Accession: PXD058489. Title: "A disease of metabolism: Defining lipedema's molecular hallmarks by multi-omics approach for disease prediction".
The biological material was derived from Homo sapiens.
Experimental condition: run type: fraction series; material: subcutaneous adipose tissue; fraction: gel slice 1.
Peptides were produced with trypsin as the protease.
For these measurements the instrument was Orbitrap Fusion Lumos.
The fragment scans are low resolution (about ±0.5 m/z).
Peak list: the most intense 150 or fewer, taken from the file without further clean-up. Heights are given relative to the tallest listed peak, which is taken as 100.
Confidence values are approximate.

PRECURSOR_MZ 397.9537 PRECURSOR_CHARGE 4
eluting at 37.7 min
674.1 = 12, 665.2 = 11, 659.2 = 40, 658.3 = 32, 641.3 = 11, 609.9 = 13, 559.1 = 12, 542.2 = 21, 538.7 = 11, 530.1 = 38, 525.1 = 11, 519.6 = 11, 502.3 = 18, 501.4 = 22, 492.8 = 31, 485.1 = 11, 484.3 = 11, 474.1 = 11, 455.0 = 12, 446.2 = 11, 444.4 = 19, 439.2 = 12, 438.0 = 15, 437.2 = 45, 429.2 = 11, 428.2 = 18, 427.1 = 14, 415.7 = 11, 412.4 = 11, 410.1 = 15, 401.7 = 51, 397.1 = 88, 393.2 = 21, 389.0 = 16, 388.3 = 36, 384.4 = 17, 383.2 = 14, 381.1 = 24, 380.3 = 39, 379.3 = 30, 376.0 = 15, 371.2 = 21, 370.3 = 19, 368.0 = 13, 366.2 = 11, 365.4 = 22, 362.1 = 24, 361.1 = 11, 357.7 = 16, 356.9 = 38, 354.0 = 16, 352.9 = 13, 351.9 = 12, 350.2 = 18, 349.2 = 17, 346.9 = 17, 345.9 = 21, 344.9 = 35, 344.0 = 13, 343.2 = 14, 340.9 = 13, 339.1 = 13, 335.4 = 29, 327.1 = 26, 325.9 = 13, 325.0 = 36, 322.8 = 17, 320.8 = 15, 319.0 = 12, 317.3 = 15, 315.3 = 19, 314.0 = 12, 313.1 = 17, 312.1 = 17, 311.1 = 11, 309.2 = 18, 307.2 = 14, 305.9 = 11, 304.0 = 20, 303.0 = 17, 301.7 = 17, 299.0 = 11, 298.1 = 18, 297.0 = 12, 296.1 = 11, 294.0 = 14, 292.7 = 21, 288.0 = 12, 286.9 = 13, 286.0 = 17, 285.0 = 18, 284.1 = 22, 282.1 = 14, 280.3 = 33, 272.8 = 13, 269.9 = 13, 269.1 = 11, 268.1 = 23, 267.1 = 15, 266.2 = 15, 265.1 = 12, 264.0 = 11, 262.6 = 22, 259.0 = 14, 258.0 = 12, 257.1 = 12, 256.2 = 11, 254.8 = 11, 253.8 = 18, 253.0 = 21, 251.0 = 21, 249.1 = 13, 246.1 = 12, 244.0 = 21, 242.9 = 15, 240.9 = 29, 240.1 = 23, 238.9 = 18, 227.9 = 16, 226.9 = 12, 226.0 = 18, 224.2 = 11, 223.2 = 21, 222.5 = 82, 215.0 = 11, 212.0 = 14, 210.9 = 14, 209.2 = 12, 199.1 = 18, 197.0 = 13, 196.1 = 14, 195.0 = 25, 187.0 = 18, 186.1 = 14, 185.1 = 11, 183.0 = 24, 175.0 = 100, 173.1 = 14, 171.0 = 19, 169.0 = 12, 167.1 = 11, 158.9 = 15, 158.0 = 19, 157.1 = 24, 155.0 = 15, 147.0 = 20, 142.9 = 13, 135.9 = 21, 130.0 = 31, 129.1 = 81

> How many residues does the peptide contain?
13 residues.

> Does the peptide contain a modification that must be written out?
Nope.

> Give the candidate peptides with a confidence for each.
LKESEEANEDLRR
Estimated probability: 98%
Could also be: nothing close

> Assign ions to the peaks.
175.0 → y1
280.3 → y4^2+
344.9 → y5^2+
371.2 → b3
401.7 → y6^2+
437.2 → y7^2+
444.4 → y3
492.8 → y12^3+ or y8-H2O^2+

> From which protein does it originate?
Golgin subfamily B member 1 (GOLGB1, Q14789), residues 2576 to 2588.

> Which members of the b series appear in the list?
b3.

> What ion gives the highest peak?
At m/z 175.0: y1, corresponding to the last residue (R), charge 1+.

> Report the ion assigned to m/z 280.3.
The ion y4^2+ accounts for m/z 280.3: the last 4 residues (DLRR), charge 2+.